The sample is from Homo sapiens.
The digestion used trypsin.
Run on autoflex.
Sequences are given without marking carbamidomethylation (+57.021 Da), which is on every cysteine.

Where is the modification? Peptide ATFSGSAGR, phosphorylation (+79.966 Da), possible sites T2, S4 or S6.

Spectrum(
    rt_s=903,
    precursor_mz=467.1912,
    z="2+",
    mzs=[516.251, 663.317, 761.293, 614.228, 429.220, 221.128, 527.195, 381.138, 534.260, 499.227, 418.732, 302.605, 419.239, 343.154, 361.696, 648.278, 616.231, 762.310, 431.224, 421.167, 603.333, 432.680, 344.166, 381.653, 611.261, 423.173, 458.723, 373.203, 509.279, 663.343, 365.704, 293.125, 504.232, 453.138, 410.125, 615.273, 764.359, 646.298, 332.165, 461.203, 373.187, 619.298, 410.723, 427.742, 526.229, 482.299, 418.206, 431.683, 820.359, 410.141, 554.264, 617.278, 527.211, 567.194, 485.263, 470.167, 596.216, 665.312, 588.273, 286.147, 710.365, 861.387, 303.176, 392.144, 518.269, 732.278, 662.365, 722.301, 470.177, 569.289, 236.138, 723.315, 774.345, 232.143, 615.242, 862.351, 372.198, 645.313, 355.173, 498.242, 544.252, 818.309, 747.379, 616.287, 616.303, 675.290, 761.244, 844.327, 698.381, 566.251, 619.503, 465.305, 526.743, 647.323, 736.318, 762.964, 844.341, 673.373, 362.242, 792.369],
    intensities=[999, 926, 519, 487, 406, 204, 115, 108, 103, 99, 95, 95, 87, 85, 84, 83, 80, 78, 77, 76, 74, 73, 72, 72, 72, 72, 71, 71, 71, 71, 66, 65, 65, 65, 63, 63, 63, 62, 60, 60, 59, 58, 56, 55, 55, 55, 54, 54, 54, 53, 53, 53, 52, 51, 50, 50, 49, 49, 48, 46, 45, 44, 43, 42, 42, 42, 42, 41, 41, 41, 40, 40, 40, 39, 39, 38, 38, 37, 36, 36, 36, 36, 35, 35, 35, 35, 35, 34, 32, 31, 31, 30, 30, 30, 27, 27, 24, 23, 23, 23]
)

With the modification at S6, the peptide reads ATFSGS(ph)AGR. The signal assigned to y4 at 470.177 and y5 at 527.195 is compatible with S6 and not with S4. The assignment to S6 agrees with y5 at 527.195, y6 at 614.228 and y7 at 761.293, while the assignment to T2 does not.

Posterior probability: 99%
Ion assignments: 232.143 (y2) | 286.147 (y3-NH3) | 303.176 (y3) | 332.165 (y7-H3PO4(2+)) | 372.198 (y4-H3PO4) | 418.206 (parent-H3PO4(2+)) | 429.220 (y5-H3PO4) | 431.683 (y8(2+)) | 470.177 (y4) | 516.251 (y6-H3PO4) | 527.195 (y5) | 596.216 (y6-H2O) | 614.228 (y6) | 663.317 (y7-H3PO4) | 761.293 (y7) | 764.359 (y8-H3PO4) | 844.341 (y8-H2O) | 862.351 (y8)